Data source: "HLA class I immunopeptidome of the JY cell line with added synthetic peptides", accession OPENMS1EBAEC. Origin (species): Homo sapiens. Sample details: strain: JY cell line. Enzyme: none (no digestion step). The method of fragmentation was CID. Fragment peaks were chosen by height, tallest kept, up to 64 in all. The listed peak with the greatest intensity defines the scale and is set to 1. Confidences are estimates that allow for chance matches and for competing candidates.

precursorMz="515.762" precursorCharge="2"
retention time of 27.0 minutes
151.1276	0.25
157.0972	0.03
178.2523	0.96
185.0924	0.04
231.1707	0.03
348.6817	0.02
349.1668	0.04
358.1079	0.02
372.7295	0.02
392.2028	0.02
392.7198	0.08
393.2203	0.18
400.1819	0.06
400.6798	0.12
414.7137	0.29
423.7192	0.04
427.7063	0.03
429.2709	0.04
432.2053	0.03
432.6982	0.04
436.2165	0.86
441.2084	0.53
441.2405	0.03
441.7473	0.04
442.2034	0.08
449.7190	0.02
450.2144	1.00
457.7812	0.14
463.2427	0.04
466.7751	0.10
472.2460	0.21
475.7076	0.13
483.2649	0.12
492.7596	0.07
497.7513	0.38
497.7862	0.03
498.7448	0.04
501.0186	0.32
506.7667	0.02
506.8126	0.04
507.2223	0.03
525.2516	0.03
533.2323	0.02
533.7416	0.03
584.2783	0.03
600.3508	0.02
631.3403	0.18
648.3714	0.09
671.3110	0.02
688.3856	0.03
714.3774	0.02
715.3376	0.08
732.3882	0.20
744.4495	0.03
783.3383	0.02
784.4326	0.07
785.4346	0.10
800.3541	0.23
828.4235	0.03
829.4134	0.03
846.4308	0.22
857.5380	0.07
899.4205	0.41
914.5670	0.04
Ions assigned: 231.1707 y2, 631.3403 y5, 732.3882 y6, 846.4308 y7, 423.7192 y7²⁺, 472.2460 y8²⁺, 185.0924 b2, 400.1819 b4, 671.3110 b6, 800.3541 b7, 400.6798 b7²⁺, 899.4205 b8, 450.2144 b8²⁺, 714.3774 y6-H2O, 828.4235 y7-H2O, 414.7137 y7-H2O²⁺, 463.2427 y8-H2O²⁺, 441.2084 b8-H2O²⁺, 157.0972 a2, 584.2783 int(PNTDR)
Candidate: SPNTDREVL (99%)
PTMs: none
Molecular formula: C42H71N13O17
Calculated monoisotopic mass: 1029.5091 Da
Intensity explained: 43%
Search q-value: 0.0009
Protein: Cullin-7 (CUL7, Q14999)
Residues: 717-725
Protein's organism: Homo sapiens
Precursor neutral mass: 1029.509 Da